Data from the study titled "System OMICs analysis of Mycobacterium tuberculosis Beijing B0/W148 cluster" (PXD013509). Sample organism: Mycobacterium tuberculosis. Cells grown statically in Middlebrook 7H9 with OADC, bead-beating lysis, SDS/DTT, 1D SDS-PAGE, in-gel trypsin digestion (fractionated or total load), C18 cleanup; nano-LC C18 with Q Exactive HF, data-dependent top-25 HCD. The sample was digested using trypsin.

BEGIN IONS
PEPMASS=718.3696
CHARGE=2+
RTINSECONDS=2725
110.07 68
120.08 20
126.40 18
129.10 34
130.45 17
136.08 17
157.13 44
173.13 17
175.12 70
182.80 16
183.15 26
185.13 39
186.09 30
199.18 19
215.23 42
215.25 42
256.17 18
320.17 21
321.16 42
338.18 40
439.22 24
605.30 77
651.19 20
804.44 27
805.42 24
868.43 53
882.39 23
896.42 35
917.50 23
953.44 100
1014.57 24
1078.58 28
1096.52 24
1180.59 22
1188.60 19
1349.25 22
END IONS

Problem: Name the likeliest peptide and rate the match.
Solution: ALANLGYQPAFDR (0.99)

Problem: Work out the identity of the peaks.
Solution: 175.12 y1 | 605.30 y5 | 896.42 y7 | 953.44 y8 | 1180.59 y10 | 185.13 b2 | 256.17 b3 | 157.13 a2 | 120.08 Imm-F | 136.08 Imm-Y

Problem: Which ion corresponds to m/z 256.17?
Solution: That's b3 at m/z 256.17, in other words the first 3 residues (ALA), charge 1+.

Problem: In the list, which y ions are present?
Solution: y1, y5, y7, y8 and y10.

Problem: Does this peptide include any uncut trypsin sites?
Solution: There are none.

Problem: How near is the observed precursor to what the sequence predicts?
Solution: Error -0.6 ppm vs. calculated m/z 718.3701.